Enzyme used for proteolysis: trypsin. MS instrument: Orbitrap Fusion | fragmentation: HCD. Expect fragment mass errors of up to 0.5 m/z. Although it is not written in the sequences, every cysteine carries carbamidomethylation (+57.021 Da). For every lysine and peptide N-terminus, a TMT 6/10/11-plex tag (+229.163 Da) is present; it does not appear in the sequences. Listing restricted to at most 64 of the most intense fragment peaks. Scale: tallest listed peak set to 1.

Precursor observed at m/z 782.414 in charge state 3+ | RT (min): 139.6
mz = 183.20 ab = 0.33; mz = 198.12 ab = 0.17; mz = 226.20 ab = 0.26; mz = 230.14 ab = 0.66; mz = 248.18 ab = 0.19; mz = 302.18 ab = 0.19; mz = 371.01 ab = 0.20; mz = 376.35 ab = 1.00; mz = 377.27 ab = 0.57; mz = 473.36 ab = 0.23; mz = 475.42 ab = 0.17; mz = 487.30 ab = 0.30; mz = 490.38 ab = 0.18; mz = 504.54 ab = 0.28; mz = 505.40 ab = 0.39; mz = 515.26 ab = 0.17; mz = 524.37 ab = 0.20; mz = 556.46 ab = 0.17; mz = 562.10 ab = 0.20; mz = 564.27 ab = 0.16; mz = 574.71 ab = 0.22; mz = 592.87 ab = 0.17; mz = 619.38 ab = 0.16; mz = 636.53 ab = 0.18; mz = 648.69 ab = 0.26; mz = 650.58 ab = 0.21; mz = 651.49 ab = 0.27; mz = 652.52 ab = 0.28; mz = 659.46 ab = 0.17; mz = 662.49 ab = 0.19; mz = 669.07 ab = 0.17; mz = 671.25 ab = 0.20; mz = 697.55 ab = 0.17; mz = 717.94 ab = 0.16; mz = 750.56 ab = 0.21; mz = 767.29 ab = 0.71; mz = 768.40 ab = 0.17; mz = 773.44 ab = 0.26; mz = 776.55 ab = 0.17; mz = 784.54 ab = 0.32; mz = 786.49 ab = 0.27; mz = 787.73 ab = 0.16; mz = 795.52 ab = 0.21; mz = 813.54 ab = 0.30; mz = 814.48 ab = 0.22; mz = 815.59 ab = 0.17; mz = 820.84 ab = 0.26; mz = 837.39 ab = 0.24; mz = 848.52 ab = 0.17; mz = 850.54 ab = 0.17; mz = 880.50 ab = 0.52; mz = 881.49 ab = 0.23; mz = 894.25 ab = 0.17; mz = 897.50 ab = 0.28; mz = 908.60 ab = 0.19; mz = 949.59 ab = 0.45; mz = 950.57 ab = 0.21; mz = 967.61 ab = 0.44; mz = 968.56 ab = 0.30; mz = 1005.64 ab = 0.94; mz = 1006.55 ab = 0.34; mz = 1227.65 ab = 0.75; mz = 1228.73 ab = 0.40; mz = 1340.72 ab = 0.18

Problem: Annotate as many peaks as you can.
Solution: 376.35 (y1), 1005.64 (y6), 1227.65 (b8), 880.50 (b5), 949.59 (b6-18), 967.61 (b6), 1228.73 (b8 isotope), 1006.55 (y6 isotope), 968.56 (b6 isotope), 652.52 (b3), 504.54 (y2), 651.49 (y3), 881.49 (b5 isotope), 524.37 (b2), 671.25 (b9^2), 908.60 (y5), 1340.72 (b9), 776.55 (prec-18^3)

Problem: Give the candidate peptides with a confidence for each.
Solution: FFQDISMEIPQEFQK (0.99)

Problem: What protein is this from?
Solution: Secretory carrier-associated membrane protein 3 (SCAMP3, O14828), residues 148 to 162.

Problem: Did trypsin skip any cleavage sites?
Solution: Missed sites: 0.

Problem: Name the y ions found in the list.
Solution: y1, y2, y3, y5 and y6.

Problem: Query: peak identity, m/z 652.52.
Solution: The identity of the m/z 652.52 peak is b3: the first 3 residues (FFQ), charge 1+.